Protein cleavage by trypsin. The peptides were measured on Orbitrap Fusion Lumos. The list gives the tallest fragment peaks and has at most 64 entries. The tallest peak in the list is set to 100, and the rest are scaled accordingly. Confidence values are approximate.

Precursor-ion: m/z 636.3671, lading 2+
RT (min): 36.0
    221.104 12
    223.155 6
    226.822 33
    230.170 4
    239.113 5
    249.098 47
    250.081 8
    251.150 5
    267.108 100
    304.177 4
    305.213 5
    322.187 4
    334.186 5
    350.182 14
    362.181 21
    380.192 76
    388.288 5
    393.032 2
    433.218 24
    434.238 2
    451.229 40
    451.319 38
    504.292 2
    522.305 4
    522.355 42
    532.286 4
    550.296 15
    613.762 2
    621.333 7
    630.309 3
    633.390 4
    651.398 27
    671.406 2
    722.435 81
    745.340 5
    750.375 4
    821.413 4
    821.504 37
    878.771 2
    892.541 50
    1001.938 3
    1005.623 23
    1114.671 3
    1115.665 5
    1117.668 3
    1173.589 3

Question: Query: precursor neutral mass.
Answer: Mass (neutral) 1270.720 Da, computed as (m/z − 1.00728) × 2.

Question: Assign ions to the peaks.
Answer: [(451.319, "y(1)+ +K[+304.2071]"), (522.355, "y(2)+ +A"), (651.398, "y(3)+ +E"), (722.435, "y(4)+ +A"), (821.504, "y(5)+ +V"), (892.541, "y(6)+ +A"), (1005.623, "y(7)+ +I"), (267.108, "b(2)+ +EH"), (380.192, "b(3)+ +I"), (451.229, "b(4)+ +A"), (550.296, "b(5)+ +V"), (621.333, "b(6)+ +A"), (750.375, "b(7)+ +E"), (821.413, "b(8)+ +A"), (633.390, "y(3)-H2O+"), (249.098, "b(2)-H2O+"), (362.181, "b(3)-H2O+"), (433.218, "b(4)-H2O+"), (532.286, "b(5)-H2O+"), (239.113, "a(2)+"), (522.305, "a(5)+"), (223.155, "int. HI-CO"), (251.150, "int. HI"), (322.187, "int. HIA"), (305.213, "intact tag")]

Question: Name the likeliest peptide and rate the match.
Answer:
  EHIAVAEAK[+304.2071]: 0.99

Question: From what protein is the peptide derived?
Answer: Small ribosomal subunit protein uS2 (rpsB, Q6MGY6), residues 169 to 177.

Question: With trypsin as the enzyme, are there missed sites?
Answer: Zero missed sites.